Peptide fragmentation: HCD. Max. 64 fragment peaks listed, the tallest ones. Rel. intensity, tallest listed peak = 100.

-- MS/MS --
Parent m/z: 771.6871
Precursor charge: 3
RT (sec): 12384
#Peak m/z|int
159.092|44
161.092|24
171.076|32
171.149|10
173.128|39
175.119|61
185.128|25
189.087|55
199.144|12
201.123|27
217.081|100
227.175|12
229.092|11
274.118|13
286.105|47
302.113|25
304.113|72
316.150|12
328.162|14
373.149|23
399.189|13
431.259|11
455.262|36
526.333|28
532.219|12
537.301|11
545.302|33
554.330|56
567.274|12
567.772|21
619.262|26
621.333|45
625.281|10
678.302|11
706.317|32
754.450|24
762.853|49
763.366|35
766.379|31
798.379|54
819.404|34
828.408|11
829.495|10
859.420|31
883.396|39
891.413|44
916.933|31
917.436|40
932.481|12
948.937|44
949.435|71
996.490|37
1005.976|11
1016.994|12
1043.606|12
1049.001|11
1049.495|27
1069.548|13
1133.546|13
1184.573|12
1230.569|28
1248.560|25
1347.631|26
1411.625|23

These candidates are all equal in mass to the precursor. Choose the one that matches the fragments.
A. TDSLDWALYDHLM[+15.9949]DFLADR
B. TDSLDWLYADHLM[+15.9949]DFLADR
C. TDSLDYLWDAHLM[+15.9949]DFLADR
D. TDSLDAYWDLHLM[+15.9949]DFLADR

The peptide is TDSLDWALYDHLM[+15.9949]DFLADR (A). Matches (b and y ions) = 17 for A, 14 for B, 12 for C and 12 for D.

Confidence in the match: 99%
Labelled peaks: 175.119 y1, 621.333 y5, 883.396 y7, 996.490 y8, 1133.546 y9, 567.274 y9++, 1248.560 y10, 1411.625 y11, 706.317 y11++, 762.853 y12++, 798.379 y13++, 891.413 y14++, 948.937 y15++, 1049.001 y17++, 217.081 b2, 304.113 b3, 532.219 b5, 819.404 y7-CH4SO, 932.481 y8-CH4SO, 1069.548 y9-CH4SO, 1184.573 y10-CH4SO, 1230.569 y10-H2O, 1347.631 y11-CH4SO, 766.379 y13-CH4SO++, 859.420 y14-CH4SO++, 916.933 y15-CH4SO++, 1016.994 y17-CH4SO++, 286.105 b3-H2O, 399.189 b4-H2O, 189.087 a2, 173.128 internal SL-CO, 185.128 internal AL, 201.123 internal SL, 274.118 internal DW-CO, 302.113 internal DW, 316.150 internal DSL, 373.149 internal DWA, 159.092 imm W, 917.436 y15-CH4SO++ M+1, 949.435 y15++ M+1